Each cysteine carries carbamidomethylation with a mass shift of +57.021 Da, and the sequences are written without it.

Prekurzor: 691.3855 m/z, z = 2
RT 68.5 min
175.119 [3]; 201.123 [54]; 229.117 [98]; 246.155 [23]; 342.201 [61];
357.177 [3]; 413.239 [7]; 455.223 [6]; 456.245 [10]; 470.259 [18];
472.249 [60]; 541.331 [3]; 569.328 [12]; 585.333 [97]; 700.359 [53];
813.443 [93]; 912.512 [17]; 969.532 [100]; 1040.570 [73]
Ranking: {"DLLAGVLDIPEAR": "99%"}
PTMs: none; Formula: C61H104N16O20; Calculated mass: 1380.7613 Da; Mass error: -3.5 ppm; Share of listed intensity explained: 98%; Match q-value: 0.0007; Precursor neutral mass: 1380.756 Da; Order taken from the database: D1-L2, P10-E11
Labelled peaks: 175.119 y1+, 246.155 y2+, 472.249 y4+, 585.333 y5+, 700.359 y6+, 813.443 y7+, 912.512 y8+, 969.532 y9+, 1040.570 y10+, 229.117 b2+, 342.201 b3+, 413.239 b4+, 470.259 b5+, 569.328 b6+, 455.223 y4-NH3+, 201.123 a2+, 541.331 a6+

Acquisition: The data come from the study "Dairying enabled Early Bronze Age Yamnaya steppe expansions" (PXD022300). Conditions of this sample: organism: Homo sapiens; material: dental calculus (ancient). Protease for the digest: trypsin. MS/MS acquired on Q Exactive HF.